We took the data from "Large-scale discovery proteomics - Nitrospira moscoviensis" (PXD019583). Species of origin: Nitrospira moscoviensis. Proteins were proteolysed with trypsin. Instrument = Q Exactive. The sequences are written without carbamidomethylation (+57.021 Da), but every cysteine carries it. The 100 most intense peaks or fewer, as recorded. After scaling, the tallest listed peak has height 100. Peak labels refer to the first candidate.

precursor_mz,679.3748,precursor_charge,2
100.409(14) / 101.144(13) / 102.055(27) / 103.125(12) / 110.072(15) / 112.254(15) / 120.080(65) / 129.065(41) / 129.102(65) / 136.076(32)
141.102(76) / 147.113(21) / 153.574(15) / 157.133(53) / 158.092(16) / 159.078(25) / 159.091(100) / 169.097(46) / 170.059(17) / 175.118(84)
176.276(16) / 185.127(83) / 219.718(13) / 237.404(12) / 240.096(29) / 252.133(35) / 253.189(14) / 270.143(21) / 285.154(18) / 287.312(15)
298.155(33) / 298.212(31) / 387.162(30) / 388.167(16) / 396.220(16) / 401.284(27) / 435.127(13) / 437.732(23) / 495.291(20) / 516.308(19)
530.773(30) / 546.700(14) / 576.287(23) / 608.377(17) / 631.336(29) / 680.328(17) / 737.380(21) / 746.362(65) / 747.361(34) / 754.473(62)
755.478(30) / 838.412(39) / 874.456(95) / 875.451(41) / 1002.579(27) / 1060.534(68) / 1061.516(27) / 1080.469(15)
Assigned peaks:
mz,ion
157.133,a2+
158.092,y1-NH3+
159.091,Imm-W
175.118,y1+
185.127,b2+
298.212,b3+
401.284,y3+
437.732,y7++
516.308,y4+
530.773,y8++
631.336,y5+
746.362,y6+
747.361,y6+ isotope
874.456,y7+
1060.534,y8+
Plausible peptides:
1. LALWKDDDILR [99%]
Error: -3.8 ppm
Intensity explained: 40%
Backbone bonds with an ion: 8 of 10
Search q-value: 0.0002
Protein: UDP-2,3-diacylglucosamine pyrophosphatase (NITMOv2_3535, A0A0K2GH48)
Residues: 106-116
Protein's organism: Nitrospira moscoviensis